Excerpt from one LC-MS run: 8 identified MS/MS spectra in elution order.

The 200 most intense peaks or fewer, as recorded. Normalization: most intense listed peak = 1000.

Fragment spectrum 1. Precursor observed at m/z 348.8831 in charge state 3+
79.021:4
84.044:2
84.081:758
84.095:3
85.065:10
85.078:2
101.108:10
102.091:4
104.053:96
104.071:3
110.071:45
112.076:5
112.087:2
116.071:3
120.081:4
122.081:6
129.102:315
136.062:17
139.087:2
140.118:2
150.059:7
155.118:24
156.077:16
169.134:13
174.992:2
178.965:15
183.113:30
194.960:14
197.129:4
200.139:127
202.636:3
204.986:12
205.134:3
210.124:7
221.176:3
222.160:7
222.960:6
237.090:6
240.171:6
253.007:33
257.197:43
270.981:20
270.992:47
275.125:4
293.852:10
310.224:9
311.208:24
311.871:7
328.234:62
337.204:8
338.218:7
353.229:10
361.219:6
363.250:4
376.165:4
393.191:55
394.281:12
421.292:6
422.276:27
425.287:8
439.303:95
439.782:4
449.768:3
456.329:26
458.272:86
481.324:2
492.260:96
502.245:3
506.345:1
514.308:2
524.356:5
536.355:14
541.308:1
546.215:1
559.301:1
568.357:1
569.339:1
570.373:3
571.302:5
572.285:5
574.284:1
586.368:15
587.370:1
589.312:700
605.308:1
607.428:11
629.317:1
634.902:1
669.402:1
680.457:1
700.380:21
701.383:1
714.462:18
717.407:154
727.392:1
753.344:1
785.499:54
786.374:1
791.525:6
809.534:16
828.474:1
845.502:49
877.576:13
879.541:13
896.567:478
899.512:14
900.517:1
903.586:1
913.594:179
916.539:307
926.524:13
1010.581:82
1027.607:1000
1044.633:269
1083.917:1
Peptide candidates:
* KAKKPVRSM (prob. 99%)
Chemical formula: C45H85N15O11S
Intensity explained: 52%
Protein match: Signal recognition particle receptor subunit alpha (SRPRA, P08240)
Ion assignments: y1+ 150.059 | y2+ 237.090 | y3+ 393.191 | y4+ 492.260 | y5+ 589.312 | y6+ 717.407 | y7+ 845.502 | y8+ 916.539 | b2+ 200.139 | b3+ 328.234 | b4+ 456.329 | y3-NH3+ 376.165 | y5-H2O+ 571.302 | y5-NH3+ 572.285 | y6-NH3+ 700.380 | y7-NH3+ 828.474 | y8-NH3+ 899.512 | y8-H2O++ 449.768 | b2-NH3+ 183.113 | b3-H2O+ 310.224 | b3-NH3+ 311.208 | b4-NH3+ 439.303 | b5-NH3+ 536.355 | b7-NH3+ 791.525 | b8-H2O+ 877.576 | b8-NH3++ 439.782 | a1+ 101.108 | parent+ 1044.633 | int(PVR) 353.229 | int(AKKP) 425.287 | int(KPVR) 481.324 | imm K-NH3 84.081 | imm M 104.053 | imm R-NH3 112.087 | y6-NH3+ 13C 701.383 | y8-NH3+ 13C 900.517

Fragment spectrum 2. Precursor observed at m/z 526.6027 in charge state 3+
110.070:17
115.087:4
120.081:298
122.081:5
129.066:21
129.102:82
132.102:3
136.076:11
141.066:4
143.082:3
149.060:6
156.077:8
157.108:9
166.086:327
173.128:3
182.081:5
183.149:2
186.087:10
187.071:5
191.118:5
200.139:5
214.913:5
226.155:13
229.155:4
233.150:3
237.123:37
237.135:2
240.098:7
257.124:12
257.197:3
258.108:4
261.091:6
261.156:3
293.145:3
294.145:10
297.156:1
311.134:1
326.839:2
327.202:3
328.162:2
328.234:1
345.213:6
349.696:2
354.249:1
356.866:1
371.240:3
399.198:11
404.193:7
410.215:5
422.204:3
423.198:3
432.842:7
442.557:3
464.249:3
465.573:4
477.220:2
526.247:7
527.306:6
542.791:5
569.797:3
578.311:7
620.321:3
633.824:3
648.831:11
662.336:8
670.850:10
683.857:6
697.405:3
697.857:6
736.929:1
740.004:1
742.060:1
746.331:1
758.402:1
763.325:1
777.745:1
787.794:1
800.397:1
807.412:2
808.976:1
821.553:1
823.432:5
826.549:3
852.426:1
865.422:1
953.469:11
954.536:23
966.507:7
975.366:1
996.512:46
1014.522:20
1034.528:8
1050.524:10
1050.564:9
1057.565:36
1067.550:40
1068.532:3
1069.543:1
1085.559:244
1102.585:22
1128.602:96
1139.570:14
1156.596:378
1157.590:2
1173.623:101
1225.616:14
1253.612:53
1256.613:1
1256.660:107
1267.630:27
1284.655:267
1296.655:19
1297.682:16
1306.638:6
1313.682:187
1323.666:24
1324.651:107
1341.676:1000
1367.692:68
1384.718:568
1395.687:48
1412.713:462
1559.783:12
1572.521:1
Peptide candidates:
* RTFHRAASSAAQGAF (prob. 90%)
Chemical formula: C68H104N24O20
Intensity explained: 86%
Protein match: Secretory carrier-associated membrane protein 2 (SCAMP2, O15127)
Ion assignments: y1+ 166.086 | y2+ 237.123 | y3+ 294.145 | y4+ 422.204 | b5++ 349.696 | b8++ 464.249 | b9+ 1014.522 | b10+ 1085.559 | b11+ 1156.596 | b12+ 1284.655 | b13+ 1341.676 | b14+ 1412.713 | y4-H2O+ 404.193 | b7-NH3+ 823.432 | b9-H2O+ 996.512 | b10-H2O+ 1067.550 | b10-NH3+ 1068.532 | b11-NH3+ 1139.570 | b11-H2O++ 569.797 | b12-NH3+ 1267.630 | b12-H2O++ 633.824 | b13-H2O+ 1323.666 | b13-NH3+ 1324.651 | b13-H2O++ 662.336 | b14-NH3+ 1395.687 | b14-H2O++ 697.857 | a10+ 1057.565 | a11+ 1128.602 | a12+ 1256.660 | a13+ 1313.682 | a14+ 1384.718 | int(AA-CO) 115.087 | int(GA) 129.066 | int(AA) 143.082 | int(QG) 186.087 | int(AQG) 257.124 | int(AAQG) 328.162 | imm H 110.070 | imm F 120.081 | b10-NH3+ 13C 1069.543 | b11+ 13C 1157.590

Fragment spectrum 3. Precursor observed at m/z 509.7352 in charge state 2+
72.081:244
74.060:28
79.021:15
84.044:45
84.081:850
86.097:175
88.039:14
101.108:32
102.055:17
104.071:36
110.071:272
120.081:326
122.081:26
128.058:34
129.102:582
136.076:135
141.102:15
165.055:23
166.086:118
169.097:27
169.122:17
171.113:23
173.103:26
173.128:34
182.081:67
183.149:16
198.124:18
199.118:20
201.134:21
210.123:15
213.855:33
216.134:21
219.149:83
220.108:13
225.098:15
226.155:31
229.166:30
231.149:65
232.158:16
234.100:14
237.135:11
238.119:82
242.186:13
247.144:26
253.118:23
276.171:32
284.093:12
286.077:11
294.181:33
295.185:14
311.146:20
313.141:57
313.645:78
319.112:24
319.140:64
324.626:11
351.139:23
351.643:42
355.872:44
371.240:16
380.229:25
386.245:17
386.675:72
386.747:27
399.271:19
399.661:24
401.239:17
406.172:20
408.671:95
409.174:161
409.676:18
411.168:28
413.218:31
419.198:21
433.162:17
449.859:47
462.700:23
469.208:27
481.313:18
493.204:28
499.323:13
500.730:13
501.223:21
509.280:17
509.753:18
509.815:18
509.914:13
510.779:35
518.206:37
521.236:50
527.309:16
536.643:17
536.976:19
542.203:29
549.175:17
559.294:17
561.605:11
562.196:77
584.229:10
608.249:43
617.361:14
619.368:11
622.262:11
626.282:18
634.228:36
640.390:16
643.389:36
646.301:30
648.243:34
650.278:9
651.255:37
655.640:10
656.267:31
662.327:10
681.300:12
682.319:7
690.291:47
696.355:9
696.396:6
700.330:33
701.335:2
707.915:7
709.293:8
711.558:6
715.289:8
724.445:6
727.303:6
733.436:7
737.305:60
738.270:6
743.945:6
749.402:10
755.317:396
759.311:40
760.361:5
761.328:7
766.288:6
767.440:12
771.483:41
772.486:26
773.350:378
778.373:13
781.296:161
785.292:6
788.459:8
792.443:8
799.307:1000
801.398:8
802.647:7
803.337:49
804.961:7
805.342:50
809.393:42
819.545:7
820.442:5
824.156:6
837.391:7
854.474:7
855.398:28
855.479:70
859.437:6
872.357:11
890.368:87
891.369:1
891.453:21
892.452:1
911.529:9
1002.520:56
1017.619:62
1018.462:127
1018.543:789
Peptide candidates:
* KSFYSSHY (prob. 90%)
Chemical formula: C48H63N11O14
Intensity explained: 24%
Protein match: Periphilin-1 (PPHLN1, Q8NEY8)
Ion assignments: y1+ 182.081 | y2+ 319.140 | y3+ 406.172 | y4+ 493.204 | y5+ 656.267 | y6+ 803.337 | y7+ 890.368 | b2+ 216.134 | b6+ 700.330 | b7+ 837.391 | b7++ 419.198 | y7-H2O+ 872.357 | b2-H2O+ 198.124 | b6-H2O+ 682.319 | a1+ 101.108 | a7+ 809.393 | parent-H2O++ 500.730 | parent-NH3++ 501.223 | parent+ 1018.462 | imm K-NH3 84.081 | imm H 110.071 | imm F 120.081 | imm Y 136.076 | b6+ 13C 701.335 | y7+ 13C 891.369

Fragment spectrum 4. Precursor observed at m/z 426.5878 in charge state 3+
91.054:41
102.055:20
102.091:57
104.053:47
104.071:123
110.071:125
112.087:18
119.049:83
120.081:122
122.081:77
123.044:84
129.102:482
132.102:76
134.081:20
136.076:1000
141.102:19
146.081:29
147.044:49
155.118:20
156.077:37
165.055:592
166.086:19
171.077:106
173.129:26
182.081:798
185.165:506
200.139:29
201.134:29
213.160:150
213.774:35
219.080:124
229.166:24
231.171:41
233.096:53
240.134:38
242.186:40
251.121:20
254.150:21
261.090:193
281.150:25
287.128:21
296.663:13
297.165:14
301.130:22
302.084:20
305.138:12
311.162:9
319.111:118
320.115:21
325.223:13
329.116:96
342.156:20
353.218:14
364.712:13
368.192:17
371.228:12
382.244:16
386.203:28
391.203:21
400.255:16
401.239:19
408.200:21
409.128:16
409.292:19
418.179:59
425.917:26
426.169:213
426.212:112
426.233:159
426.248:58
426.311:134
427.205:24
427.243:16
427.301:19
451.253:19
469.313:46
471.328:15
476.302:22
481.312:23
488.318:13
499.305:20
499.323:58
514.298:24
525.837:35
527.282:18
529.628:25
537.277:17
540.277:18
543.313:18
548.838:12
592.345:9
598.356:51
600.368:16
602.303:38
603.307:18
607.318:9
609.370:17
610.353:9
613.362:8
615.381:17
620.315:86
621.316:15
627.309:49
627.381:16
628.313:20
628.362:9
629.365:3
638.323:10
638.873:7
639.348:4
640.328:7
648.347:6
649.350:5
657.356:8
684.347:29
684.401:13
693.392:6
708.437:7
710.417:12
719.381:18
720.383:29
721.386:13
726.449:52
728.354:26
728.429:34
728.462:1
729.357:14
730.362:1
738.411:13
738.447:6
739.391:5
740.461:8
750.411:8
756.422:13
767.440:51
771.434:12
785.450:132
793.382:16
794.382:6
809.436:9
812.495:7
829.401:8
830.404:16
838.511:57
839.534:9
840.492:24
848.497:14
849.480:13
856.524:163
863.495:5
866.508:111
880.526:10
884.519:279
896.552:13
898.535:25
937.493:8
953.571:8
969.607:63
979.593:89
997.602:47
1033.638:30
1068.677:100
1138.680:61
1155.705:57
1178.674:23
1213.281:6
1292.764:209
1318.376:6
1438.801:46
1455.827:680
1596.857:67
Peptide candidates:
* VIKQEKLGTVY (prob. 99%)
Chemical formula: C59H100N14O17
Intensity explained: 29%
Protein match: Glucocorticoid receptor (NR3C1, P04150)
Ion assignments: y1+ 182.081 | y2+ 281.150 | y7+ 809.436 | y8+ 937.493 | y10+ 1178.674 | b2+ 213.160 | b4+ 469.313 | b5+ 598.356 | b6+ 726.449 | b7+ 839.534 | b8+ 896.552 | b9+ 997.602 | b9++ 499.305 | b10++ 548.838 | b6-H2O+ 708.437 | b9-H2O+ 979.593 | a2+ 185.165 | a9+ 969.607 | int(EKL-H2O) 353.218 | int(KQE-H2O) 368.192 | int(EKL) 371.228 | int(KQE) 386.203 | int(KLGT) 400.255 | int(KQEK) 514.298 | imm E 102.055 | imm Y 136.076
Likely also present: DMYHSRALQVVRAR, 4+, precursor 426.23. Ions: y9+ 1068.677 | y10+ 1155.705 | y11+ 1292.764 | y12+ 1455.827

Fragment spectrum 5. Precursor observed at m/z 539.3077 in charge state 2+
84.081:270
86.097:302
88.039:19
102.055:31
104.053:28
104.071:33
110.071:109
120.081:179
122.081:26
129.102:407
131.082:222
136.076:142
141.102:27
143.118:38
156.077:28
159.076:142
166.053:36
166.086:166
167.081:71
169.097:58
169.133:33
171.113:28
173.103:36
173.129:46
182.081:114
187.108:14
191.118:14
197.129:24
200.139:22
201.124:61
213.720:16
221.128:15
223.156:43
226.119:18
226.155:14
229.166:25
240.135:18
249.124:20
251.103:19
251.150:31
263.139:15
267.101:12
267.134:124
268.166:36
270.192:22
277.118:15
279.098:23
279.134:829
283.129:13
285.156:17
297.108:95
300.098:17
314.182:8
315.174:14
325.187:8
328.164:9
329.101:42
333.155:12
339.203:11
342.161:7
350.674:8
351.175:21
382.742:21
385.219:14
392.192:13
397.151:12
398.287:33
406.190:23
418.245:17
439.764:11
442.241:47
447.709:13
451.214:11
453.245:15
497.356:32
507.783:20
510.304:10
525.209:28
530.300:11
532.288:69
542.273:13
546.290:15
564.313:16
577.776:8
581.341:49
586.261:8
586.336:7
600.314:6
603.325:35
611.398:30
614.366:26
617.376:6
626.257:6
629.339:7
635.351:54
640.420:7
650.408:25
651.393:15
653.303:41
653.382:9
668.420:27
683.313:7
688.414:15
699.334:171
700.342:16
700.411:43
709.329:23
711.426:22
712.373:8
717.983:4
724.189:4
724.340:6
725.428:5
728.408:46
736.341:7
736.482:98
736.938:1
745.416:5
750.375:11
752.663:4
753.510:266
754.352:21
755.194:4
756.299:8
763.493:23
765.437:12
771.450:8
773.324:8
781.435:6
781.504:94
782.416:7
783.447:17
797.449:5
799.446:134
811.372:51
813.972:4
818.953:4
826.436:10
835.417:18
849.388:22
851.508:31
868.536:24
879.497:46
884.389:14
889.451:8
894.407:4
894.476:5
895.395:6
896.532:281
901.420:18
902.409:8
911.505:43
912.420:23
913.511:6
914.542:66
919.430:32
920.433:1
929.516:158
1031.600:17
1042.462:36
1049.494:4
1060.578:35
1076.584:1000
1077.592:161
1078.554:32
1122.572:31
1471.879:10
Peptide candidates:
* RIKVNGIDY (prob. 99%)
Chemical formula: C48H80N14O14
Intensity explained: 23%
Protein match: Small ribosomal subunit protein uS9m (MRPS9, P82933)
Ion assignments: y1+ 182.081 | y2+ 297.108 | b2+ 270.192 | b3+ 398.287 | b4+ 497.356 | b5+ 611.398 | b6+ 668.420 | b7+ 781.504 | b8+ 896.532 | y2-H2O+ 279.098 | b6-H2O+ 650.408 | b6-NH3+ 651.393 | b7-H2O+ 763.493 | b7-NH3++ 382.742 | b8-NH3+ 879.497 | b8-H2O++ 439.764 | a6+ 640.420 | a7+ 753.510 | a8+ 868.536 | parent-H2O++ 530.300 | imm K-NH3 84.081 | imm L/I 86.097 | imm D 88.039 | imm Y 136.076

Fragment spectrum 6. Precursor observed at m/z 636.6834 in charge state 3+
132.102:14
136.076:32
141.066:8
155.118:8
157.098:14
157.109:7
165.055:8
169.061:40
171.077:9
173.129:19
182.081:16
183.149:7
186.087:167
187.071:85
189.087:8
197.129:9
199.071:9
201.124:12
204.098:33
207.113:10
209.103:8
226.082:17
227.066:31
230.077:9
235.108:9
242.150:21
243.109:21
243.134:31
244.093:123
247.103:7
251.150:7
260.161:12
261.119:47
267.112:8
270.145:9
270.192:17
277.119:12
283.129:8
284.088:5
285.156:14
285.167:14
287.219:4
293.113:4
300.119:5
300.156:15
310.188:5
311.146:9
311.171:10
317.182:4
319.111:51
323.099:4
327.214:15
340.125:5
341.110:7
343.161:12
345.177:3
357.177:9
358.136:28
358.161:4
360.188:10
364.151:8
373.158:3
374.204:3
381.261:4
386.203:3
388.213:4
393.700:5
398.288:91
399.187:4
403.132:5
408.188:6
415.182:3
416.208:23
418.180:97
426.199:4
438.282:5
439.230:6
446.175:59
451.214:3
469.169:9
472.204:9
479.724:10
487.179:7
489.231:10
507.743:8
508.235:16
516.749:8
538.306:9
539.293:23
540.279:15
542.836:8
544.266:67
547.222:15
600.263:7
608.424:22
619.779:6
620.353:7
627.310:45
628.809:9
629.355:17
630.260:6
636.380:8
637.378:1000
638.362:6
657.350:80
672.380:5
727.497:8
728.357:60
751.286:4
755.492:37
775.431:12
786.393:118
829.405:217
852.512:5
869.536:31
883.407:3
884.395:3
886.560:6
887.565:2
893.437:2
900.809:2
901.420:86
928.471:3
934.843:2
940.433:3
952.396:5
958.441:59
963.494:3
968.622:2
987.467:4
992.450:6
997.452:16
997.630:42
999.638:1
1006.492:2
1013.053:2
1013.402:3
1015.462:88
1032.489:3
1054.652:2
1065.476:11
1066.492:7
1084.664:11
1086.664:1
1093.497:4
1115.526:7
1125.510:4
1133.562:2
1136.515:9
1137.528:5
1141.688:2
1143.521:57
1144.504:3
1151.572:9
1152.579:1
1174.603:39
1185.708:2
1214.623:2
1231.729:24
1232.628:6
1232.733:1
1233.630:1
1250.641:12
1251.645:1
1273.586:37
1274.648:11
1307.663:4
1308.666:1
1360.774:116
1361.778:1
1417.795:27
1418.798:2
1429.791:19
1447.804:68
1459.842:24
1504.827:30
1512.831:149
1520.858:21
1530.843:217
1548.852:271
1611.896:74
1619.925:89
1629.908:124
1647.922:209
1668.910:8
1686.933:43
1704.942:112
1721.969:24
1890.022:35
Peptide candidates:
* RLKPLFNKSFESTVGQG (prob. 99%)
Chemical formula: C86H138N24O25
Intensity explained: 39%
Protein match: Cation-dependent mannose-6-phosphate receptor (M6PR, P20645)
Ion assignments: y2+ 204.098 | y3+ 261.119 | y4+ 360.188 | b2+ 270.192 | b3+ 398.288 | b5+ 608.424 | b6+ 755.492 | b7+ 869.536 | b8+ 997.630 | b9+ 1084.664 | b9++ 542.836 | b10+ 1231.729 | b11+ 1360.774 | b12+ 1447.804 | b13+ 1548.852 | b14+ 1647.922 | b15+ 1704.942 | y2-H2O+ 186.087 | y2-NH3+ 187.071 | y3-H2O+ 243.109 | y3-NH3+ 244.093 | y4-NH3+ 343.161 | y11-NH3+ 1136.515 | b3-NH3+ 381.261 | b7-NH3+ 852.512 | b11-NH3++ 672.380 | b12-H2O+ 1429.791 | b13-H2O+ 1530.843 | b14-H2O+ 1629.908 | b15-H2O+ 1686.933 | a6+ 727.497 | a13+ 1520.858 | a14+ 1619.925 | int(VG) 157.098 | int(ST-H2O) 171.077 | int(TV-CO) 173.129 | int(ST) 189.087 | int(TV) 201.124 | int(SF-CO) 207.113 | int(SF) 235.108 | int(FE) 277.119 | int(VGQ) 285.156 | int(STVG) 345.177 | int(SFE) 364.151 | int(TVGQ) 386.203 | y11-NH3+ 13C 1137.528 | b10+ 13C 1232.733 | b11+ 13C 1361.778

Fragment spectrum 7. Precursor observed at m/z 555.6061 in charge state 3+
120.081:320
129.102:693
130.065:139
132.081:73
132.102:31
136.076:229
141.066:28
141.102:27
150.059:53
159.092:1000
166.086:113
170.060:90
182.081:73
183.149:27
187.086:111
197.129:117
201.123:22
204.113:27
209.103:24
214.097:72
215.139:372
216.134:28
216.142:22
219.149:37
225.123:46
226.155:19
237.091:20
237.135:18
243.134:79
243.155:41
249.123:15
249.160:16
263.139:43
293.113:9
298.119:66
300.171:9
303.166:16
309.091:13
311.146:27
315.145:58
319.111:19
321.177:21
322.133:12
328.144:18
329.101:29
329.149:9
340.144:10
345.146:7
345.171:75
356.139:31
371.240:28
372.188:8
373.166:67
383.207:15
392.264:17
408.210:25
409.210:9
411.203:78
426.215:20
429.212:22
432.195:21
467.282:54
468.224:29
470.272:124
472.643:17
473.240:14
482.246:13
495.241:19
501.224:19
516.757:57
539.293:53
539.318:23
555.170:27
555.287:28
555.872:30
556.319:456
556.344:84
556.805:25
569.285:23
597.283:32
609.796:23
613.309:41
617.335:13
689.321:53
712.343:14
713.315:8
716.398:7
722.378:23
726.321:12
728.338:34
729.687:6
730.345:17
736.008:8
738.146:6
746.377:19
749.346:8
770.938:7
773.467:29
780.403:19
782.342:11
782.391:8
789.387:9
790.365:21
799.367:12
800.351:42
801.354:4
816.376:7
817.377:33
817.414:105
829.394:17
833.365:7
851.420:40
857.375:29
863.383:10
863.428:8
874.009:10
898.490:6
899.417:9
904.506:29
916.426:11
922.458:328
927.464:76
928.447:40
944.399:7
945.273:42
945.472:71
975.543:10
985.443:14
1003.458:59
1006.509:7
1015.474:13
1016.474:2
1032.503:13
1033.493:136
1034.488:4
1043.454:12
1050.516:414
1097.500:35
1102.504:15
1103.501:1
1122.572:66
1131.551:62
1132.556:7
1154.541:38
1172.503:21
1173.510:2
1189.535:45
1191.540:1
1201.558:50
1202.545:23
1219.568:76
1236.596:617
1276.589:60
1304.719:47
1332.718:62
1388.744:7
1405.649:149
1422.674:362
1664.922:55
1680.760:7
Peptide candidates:
* ELWWQAERASSSKS (prob. 99%)
Chemical formula: C73H109N21O24
Intensity explained: 44%
Protein match: T-cell surface glycoprotein CD4 (CD4, P01730)
Ion assignments: y3+ 321.177 | y4+ 408.210 | y5+ 495.241 | y7+ 722.378 | y8+ 851.420 | y8++ 426.215 | y9+ 922.458 | y10+ 1050.516 | y11+ 1236.596 | y12+ 1422.674 | b2+ 243.134 | b3+ 429.212 | y2-H2O+ 216.134 | y3-H2O+ 303.166 | y10-H2O+ 1032.503 | y10-NH3+ 1033.493 | y10-H2O++ 516.757 | y11-NH3+ 1219.568 | y11-H2O++ 609.796 | y12-NH3+ 1405.649 | b2-H2O+ 225.123 | b3-H2O+ 411.203 | b4-H2O+ 597.283 | b5-NH3+ 726.321 | a2+ 215.139 | int(LW) 300.171 | int(WQ) 315.145 | int(WW-CO) 345.171 | int(WW) 373.166 | int(WWQ) 501.224 | imm W 159.092 | a2+ 13C 216.142 | y4+ 13C 409.210 | y10-NH3+ 13C 1034.488

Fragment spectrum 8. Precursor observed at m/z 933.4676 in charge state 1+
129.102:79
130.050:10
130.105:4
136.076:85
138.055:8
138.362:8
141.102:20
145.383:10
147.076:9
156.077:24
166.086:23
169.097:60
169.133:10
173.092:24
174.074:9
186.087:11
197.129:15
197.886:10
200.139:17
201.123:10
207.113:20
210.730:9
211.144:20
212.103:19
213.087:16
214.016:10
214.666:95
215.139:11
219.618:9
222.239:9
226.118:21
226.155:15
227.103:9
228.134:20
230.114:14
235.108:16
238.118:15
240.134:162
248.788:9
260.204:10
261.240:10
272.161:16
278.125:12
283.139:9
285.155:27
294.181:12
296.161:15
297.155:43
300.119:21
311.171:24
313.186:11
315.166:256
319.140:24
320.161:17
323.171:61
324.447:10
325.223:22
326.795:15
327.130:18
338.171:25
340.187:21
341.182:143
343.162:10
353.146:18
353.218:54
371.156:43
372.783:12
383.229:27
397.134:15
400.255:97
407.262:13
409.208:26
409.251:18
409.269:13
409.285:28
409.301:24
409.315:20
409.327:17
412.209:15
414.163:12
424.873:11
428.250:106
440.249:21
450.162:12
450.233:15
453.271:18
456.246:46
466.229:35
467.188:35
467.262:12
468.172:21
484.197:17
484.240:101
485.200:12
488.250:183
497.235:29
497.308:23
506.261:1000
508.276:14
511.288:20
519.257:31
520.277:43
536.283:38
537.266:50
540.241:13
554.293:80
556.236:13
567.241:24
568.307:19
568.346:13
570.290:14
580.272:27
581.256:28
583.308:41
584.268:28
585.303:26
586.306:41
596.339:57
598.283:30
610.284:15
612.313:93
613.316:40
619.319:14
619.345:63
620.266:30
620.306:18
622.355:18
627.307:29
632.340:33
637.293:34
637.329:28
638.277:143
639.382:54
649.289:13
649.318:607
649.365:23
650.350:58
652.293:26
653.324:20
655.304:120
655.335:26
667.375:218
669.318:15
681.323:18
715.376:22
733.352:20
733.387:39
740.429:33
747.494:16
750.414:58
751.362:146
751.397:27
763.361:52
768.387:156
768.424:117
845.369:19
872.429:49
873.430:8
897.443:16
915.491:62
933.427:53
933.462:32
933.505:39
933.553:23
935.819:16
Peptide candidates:
* QVGPDSAIF (prob. 99%)
Chemical formula: C42H64N10O14
Intensity explained: 22%
Protein match: Cadherin-19 (CDH19, Q9H159)
Ion assignments: y1+ 166.086 | y6+ 649.318 | b2+ 228.134 | b3+ 285.155 | b5+ 497.235 | b6+ 584.268 | b7+ 655.304 | b8+ 768.387 | b6-NH3+ 567.241 | b7-H2O+ 637.293 | b7-NH3+ 638.277 | b8-NH3+ 751.362 | a2+ 200.139 | a7+ 627.307 | parent+ 933.462 | int(SAI) 272.161 | int(PDS) 300.119 | int(PDSA) 371.156 | int(PDSAI) 484.240
Likely also present: ISNLPAATF, 1+, precursor 933.50. Ions: b2+ 201.123 | b3+ 315.166 | y3+ 338.171 | y4+ 409.208 | b4+ 428.250 | y5+ 506.261 | b6+ 596.339 | y6+ 619.345 | b7+ 667.375 | y7+ 733.387 | b8+ 768.424

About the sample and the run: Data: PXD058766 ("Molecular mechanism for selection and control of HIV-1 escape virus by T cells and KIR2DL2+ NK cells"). Species listed for the study: Homo sapiens and Human immunodeficiency virus 1. Conditions of this sample: strain: CD4.221-C*12:02; material: B lymphoblastoid cells; treatment: HIV-1 NL4-3 PolV472A infection; genotype: virus Pol V472A mutant; time: 3 days post infection; extract: HLA class I peptides (W6/32 immunoprecipitation); fraction: odd fraction pool. No protease digestion was performed before the peptides were measured. The peptides were measured on Q Exactive HF.